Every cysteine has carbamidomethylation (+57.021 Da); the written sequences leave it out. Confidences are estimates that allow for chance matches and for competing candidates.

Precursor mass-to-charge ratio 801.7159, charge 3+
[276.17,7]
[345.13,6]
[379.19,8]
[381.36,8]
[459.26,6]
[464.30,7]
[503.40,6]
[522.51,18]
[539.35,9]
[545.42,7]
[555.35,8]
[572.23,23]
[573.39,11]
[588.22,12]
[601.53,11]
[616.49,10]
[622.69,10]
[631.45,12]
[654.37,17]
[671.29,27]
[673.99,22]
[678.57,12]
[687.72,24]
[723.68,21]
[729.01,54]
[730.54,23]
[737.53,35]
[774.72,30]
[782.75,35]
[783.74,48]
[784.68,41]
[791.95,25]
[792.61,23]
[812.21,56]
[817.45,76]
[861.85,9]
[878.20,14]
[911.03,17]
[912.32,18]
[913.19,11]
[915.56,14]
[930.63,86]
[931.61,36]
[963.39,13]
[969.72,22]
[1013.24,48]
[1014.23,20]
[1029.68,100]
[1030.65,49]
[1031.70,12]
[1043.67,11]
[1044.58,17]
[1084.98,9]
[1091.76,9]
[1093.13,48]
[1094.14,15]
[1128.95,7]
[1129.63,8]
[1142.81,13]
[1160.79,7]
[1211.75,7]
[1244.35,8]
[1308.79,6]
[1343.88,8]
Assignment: no peptide assigned

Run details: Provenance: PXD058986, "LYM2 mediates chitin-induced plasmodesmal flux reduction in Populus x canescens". Sample organism: Populus tremula x Populus alba. Experimental condition: strain: INRA 717-1B4; material: leaf; extract: chitin bead affinity pull-down, SDS-PAGE gel slice in-gel tryptic digest. Protein cleavage by trypsin. Spectrometer: LTQ Orbitrap Velos. Fragment tolerance: 0.5 m/z.